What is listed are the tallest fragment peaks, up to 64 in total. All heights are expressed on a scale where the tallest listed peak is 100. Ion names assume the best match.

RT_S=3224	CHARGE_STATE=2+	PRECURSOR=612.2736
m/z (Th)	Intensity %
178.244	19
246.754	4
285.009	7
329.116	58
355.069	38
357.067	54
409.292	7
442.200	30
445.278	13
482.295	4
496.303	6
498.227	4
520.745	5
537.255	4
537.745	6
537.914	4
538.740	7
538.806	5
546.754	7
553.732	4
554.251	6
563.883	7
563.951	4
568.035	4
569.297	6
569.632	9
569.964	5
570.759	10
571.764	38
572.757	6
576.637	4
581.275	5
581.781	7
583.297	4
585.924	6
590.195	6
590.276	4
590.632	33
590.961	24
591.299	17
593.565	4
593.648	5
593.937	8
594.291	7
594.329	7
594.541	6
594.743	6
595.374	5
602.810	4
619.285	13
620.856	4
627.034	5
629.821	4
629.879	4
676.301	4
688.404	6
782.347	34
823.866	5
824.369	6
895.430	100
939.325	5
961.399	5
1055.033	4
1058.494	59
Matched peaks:
- b7, 895.430
- b8, 1058.494
- y2, 329.116
- b6, 782.347
- y3, 442.200
- b5, 619.285
- b8-H2O++, 520.745
- y5, 676.301
Matches:
#1 RFDEAYIYM(ox) (0.99)
Molecular formula: C56H78N12O17S
Calculated mass: 1222.5329 Da
Intensity explained: 38%
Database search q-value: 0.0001
Taxon: Homo sapiens
Neutral mass: 1222.533 Da

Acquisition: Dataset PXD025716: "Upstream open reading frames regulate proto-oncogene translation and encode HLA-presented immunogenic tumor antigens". Sample origin: Homo sapiens. HLA class I immunoaffinity purification with pan-HLA antibody W6/32 from CD34-enriched progenitor cells; peptides separated on 25 cm PepMap nano-LC column, 90 min gradient, Orbitrap Fusion Lumos, data-dependent top-speed CID, m/z 400–650. Experimental condition: material: CD34-enriched hematopoietic progenitor cells from mobilized blood; clinical group: benign (no hematological malignancy); extract: HLA class I peptides (W6/32 immunoaffinity); method: nano-LC-MS/MS, Orbitrap Fusion Lumos, CID, positive. The peptides under study were measured in the absence of a protease digestion step. How were the ions fragmented? By CID.